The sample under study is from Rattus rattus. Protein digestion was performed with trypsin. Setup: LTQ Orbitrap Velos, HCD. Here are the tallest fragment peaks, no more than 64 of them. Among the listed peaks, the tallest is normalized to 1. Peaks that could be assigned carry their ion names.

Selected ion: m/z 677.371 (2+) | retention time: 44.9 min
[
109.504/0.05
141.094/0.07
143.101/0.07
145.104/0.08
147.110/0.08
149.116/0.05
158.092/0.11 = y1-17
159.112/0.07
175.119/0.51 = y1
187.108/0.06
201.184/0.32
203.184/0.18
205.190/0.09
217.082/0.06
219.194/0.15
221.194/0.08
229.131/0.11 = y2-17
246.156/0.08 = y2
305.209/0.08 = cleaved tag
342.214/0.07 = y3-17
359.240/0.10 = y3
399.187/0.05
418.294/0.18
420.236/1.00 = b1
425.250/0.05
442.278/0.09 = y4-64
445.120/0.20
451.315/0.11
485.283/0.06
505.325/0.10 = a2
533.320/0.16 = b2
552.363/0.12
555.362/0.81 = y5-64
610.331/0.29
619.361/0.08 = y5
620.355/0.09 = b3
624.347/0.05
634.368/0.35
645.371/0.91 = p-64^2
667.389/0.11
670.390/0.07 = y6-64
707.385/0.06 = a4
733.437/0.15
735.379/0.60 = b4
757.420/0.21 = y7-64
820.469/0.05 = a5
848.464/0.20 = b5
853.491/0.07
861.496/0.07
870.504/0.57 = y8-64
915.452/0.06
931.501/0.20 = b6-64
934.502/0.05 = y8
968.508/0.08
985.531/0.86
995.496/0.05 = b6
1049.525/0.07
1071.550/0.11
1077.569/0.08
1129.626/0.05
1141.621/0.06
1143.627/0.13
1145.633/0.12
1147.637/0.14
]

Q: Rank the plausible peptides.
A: [iTRAQ8plex]-DISDLM[Oxidation]LAR
Confidence: very strong

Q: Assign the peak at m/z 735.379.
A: At m/z 735.379 the ion is b4, which denotes the first 4 residues (DISD), charge 1+.

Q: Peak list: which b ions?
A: b1, b2, b3, b4, b5 and b6.

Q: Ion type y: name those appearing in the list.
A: y1, y2, y3, y5 and y8.